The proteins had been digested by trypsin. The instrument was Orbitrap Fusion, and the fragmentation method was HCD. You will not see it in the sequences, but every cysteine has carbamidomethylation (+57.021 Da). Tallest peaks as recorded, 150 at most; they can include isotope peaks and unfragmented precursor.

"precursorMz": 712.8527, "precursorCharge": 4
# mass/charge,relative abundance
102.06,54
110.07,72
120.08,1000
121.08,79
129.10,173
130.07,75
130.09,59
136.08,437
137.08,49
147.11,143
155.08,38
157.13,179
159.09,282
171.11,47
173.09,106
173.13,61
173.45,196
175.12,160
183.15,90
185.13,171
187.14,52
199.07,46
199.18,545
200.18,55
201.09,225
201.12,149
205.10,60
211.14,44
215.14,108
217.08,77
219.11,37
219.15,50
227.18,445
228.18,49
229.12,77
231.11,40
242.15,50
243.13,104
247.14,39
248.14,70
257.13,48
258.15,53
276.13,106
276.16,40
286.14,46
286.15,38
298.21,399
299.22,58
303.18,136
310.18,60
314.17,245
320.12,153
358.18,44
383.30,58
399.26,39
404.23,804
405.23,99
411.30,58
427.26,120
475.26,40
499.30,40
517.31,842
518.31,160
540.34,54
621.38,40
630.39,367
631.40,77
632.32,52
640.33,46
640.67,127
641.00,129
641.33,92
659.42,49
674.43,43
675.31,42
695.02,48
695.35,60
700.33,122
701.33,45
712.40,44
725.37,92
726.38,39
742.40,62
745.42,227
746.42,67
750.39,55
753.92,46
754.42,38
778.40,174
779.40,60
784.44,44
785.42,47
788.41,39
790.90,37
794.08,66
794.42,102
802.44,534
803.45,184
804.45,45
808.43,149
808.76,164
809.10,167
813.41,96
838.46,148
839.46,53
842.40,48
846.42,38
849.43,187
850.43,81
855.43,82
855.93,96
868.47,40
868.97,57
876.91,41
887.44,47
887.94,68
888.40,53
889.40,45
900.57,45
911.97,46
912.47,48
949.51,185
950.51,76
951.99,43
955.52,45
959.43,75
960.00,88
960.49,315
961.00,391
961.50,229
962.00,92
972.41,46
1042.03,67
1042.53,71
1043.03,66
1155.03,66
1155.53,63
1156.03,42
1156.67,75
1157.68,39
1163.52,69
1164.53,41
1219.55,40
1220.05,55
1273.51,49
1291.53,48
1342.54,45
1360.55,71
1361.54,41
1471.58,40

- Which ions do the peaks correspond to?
  175.12 y1 | 303.18 y2 | 404.23 y3 | 517.31 y4 | 630.39 y5 | 745.42 y6 | 802.44 y7 | 949.51 y8 | 475.26 y8++ | 1155.03 y20++ | 1219.55 y21++ | 227.18 b2 | 298.21 b3 | 411.30 b4 | 540.34 b5 | 742.40 b7 | 842.40 b15++ | 286.15 y2-NH3 | 499.30 y4-H2O | 784.44 y7-H2O | 785.42 y7-NH3 | 876.91 b16-H2O++ | 199.18 a2 | 383.30 a4 | 155.08 int GP | 157.13 int LA-CO | 185.13 int LA | 187.14 int LT-CO | 199.07 int ES-H2O | 201.12 int DL-CO | 205.10 int FG | 215.14 int LT | 217.08 int ES | 229.12 int DL | 243.13 int LE | 286.14 int GDL | 314.17 int ALE | 320.12 int FGD | 427.26 int LALE | 102.06 imm(E) | 110.07 imm(H) | 120.08 imm(F) | 136.08 imm(Y) | 159.09 imm(W) | 121.08 imm(F) 13C | 137.08 imm(Y) 13C | 200.18 a2 13C | 228.18 b2 13C | 299.22 b3 13C | 405.23 y3 13C | 518.31 y4 13C | 631.40 y5 13C | 746.42 y6 13C | 803.45 y7 13C | 804.45 y7 13C2 | 950.51 y8 13C | 1155.53 y20++ 13C | 1156.03 y20++ 13C2 | 1220.05 y21++ 13C

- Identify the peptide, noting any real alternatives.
  ILALESDWSVDHGPYSEFGDLLTQR (confidence 99%)